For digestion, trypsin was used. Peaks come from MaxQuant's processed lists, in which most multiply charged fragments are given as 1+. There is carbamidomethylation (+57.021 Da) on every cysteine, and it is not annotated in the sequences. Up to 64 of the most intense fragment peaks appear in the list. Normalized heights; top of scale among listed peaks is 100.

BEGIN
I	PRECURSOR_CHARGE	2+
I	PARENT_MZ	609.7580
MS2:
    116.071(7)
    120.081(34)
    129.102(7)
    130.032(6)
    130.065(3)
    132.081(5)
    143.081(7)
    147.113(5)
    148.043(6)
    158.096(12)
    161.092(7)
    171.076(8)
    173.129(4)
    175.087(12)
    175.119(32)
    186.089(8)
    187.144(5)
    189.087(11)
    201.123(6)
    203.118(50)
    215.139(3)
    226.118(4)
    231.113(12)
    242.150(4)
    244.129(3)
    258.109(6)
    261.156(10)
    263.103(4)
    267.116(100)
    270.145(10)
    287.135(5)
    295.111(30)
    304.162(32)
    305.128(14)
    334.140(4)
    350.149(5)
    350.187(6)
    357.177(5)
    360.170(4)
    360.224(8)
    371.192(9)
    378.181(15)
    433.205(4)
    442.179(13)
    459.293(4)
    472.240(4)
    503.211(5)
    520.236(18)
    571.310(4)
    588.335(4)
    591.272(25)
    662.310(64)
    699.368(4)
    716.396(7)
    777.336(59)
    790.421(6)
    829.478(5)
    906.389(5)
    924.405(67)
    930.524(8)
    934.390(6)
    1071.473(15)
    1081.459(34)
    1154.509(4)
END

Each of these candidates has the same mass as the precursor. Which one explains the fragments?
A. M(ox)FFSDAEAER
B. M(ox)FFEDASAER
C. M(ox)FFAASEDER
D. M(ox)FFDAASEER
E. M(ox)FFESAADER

D
Matched b and y ions stand at 7 for A, 7 for B, 7 for C, 11 for D and 7 for E.

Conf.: very strong, 99%
Ions assigned: 120.08 F immonium, 143.08 int. AA, 175.12 y1, 231.11 b2-CH4SO, 258.11 int. DAA, 263.10 int. FD, 267.12 a2, 287.14 y2-NH3, 295.11 b2, 304.16 y2, 334.14 int. FDA, 378.18 b3-CH4SO, 433.21 y3, 442.18 b3, 503.21 y4-NH3, 520.24 y4, 591.27 y5, 662.31 y6, 777.34 y7, 906.39 y8-H2O, 924.41 y8, 1071.47 y9